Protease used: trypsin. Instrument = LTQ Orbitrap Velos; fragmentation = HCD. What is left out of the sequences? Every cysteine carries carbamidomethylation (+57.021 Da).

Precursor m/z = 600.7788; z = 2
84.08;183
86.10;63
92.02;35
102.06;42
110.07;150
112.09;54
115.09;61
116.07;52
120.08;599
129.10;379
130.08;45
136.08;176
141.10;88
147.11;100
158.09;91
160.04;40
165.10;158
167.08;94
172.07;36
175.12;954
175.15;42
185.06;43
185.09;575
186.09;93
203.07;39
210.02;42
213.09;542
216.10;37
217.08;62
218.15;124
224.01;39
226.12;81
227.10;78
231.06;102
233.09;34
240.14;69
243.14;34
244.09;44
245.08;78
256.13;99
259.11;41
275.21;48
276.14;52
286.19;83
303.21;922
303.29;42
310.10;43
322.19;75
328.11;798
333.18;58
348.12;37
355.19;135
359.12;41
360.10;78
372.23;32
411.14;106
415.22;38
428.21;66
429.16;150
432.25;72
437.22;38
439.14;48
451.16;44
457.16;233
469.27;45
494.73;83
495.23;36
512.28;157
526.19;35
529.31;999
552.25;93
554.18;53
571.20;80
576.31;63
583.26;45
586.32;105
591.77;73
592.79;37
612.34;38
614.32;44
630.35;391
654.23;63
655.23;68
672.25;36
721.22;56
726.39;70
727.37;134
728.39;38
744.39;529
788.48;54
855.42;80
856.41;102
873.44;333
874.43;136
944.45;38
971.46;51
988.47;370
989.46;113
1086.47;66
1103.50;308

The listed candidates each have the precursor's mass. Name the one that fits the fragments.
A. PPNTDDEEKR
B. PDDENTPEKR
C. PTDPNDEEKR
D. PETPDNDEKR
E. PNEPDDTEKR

B = PDDENTPEKR. Ion types: b and y; matched: 5 for A, 17 for B, 5 for C, 6 for D and 7 for E.

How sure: very strong
Interpreted peaks:
- 529.31: y4
- 175.12: y1
- 303.21: y2
- 328.11: b3
- 185.09: a2
- 213.09: b2
- 744.39: y6
- 630.35: y5
- 988.47: y8
- 873.44: y7
- 1103.50: y9
- 457.16: b4
- 84.08: imm. K-NH3
- 512.28: y4-NH3
- 429.16: a4
- 727.37: y6-NH3
- 856.41: y7-NH3
- 552.25: y9^2+
- 158.09: y1-NH3
- 286.19: y2-NH3
- 494.73: y8^2+
- 571.20: b5
- 855.42: y7-H2O
- 360.10: int. DDE
- 245.08: int. DE
- 227.10: int. PE
- 591.77: precursor-H2O^2+
- 432.25: y3
- 726.39: y6-H2O
- 655.23: b6-NH3
- 1086.47: y9-NH3
- 428.21: y7-H2O^2+
- 654.23: b6-H2O
- 217.08: int. DE-CO
- 112.09: imm. R-NH3
- 554.18: b5-NH3
- 439.14: b4-H2O
- 244.09: int. EN
- 310.10: b3-H2O
- 102.06: imm. E
- 359.12: int. DEN
- 437.22: y7^2+
- 612.34: y5-H2O
- 415.22: y3-NH3
- 216.10: int. NT
- 672.25: b6